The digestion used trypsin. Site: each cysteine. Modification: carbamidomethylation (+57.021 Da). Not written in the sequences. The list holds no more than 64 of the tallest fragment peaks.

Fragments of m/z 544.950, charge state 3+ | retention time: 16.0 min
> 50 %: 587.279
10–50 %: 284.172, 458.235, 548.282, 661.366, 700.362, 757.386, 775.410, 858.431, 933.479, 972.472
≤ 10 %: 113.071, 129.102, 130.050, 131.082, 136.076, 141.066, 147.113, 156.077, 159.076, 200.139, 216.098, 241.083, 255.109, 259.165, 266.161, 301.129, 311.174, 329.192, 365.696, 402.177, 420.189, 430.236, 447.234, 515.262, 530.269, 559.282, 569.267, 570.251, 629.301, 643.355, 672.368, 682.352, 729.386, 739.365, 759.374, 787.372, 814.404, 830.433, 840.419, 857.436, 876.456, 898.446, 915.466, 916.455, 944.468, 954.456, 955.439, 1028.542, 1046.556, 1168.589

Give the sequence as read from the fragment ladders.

Given a precursor m/z of 544.950 and a charge of 3+, the neutral mass equals 1631.828 Da.

y series (read from the C-terminus; start 19.018, water plus a proton):
y1 147.113: +128.095 = K
y2 284.172: +137.059 = H
y3 447.234: +163.062 = Y
y4 548.282: +101.048 = T
y5 661.366: +113.084 = L/I
y6 775.410: +114.044 = N
y7 876.456: +101.046 = T
y8 933.479: +57.023 = G
y9 1046.556: +113.077 = L/I
Last y ion to whole peptide (MH+): 586.28 = a gap of unknown composition

From the N-terminus, the b series, with one proton (1.007) as its origin:
b? 329.192: +328.185 = a gap of unknown composition
b? 458.235: +129.043 = E
b? 587.279: +129.044 = E
b? 700.362: +113.083 = L/I
b? 757.386: +57.024 = G
b? 858.431: +101.045 = T
b? 972.472: +114.041 = N

Result: [328.185]EELGTNLTYHK, incomplete where a mass is shown. L = Leu or Ile.

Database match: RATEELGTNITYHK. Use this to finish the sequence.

RAT accounts for the 328.185 gap (calc. 328.186).
Calculated mass 1631.827 Da; observed 1631.828 Da.

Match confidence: 99%
Fragment assignments:
y_1-H2O: 129.102
GT-CO internal: 131.082
immonium Y: 136.076
GT-H2O internal: 141.066
y_1: 147.113
GT internal: 159.076
TN internal: 216.098
y_2-H2O: 266.161
y_2: 284.172
YH internal: 301.129
b_3: 329.192
TYH internal: 402.177
y_3: 447.234
b_4: 458.235
ITYH internal: 515.262
y_4-H2O: 530.269
y_4: 548.282
a_5: 559.282
b_5-H2O: 569.267
b_5-NH3: 570.251
b_5: 587.279
y_5-H2O: 643.355
y_5: 661.366
a_6: 672.368
b_6-H2O: 682.352
b_6: 700.362
a_7: 729.386
b_7: 757.386
y_6: 775.410
a_8: 830.433
b_8-H2O: 840.419
b_8: 858.431
y_7: 876.456
y_8-H2O: 915.466
y_8-NH3: 916.455
y_8: 933.479
b_9-H2O: 954.456
b_9-NH3: 955.439
b_9: 972.472
y_9: 1046.556
b_11-H2O: 1168.589